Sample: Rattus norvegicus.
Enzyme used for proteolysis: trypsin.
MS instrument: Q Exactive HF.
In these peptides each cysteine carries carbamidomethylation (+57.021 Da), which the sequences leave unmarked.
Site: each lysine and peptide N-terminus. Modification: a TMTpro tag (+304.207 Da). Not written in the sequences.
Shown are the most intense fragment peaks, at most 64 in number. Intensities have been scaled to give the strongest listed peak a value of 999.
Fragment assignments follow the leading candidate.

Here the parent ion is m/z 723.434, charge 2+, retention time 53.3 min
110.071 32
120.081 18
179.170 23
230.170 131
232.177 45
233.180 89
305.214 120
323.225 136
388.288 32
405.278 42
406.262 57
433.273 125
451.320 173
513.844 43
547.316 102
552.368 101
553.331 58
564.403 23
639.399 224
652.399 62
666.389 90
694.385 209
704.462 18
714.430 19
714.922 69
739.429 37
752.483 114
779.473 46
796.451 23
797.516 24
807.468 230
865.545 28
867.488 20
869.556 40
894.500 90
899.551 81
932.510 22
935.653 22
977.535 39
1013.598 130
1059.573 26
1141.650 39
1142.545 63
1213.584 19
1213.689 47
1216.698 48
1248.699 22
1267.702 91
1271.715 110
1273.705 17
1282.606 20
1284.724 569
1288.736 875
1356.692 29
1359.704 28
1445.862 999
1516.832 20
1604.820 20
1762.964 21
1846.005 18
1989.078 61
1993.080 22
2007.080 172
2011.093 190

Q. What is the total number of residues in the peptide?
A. 7 residues in total.

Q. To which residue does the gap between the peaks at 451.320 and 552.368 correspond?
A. That is a gap of 101.048, so it matches threonine (T) (residue mass 101.048).

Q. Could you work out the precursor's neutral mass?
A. Computed: 1444.853 Da. Method: (m/z − 1.00728) × 2.

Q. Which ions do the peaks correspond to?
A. 451.320 is y1; 552.368 is y2; 639.399 is y3; 752.483 is y4; 899.551 is y5; 1013.598 is y6; 433.273 is b1; 547.316 is b2; 694.385 is b3; 807.468 is b4; 894.500 is b5; 977.535 is b6-H2O; 405.278 is a1; 666.389 is a3; 779.473 is a4; 714.430 is p-H2O 2+; 714.922 is p-NH3 2+; 1445.862 is p; 120.081 is immonium F; 305.214 is tag ion

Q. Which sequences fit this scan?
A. QNFLSTK (0.99)

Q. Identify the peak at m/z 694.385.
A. The peak at m/z 694.385 is b3: the first 3 residues (QNF), charge 1+.

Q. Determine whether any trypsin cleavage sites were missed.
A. No.